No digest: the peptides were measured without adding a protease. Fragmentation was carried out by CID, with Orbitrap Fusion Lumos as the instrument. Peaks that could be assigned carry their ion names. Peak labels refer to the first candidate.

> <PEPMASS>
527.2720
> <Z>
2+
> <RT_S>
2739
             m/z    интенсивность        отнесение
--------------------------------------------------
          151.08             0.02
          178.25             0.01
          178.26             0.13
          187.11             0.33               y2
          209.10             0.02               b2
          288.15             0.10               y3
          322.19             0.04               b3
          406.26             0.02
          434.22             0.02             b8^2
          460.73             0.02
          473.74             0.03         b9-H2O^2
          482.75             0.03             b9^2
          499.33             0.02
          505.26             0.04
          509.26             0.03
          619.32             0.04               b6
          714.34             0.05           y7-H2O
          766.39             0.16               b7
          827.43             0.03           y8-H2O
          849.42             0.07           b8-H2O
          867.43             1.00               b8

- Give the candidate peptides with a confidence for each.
  * AHLPAEFTPA 99%

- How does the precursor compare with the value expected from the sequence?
  Computed m/z 527.2718, giving +0.3 ppm error.

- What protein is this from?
  Hemoglobin subunit alpha (HBA1, P69905), residues 112 to 121.

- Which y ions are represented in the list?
  y2 and y3.

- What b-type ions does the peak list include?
  b2, b3, b6, b7, b8 and b9.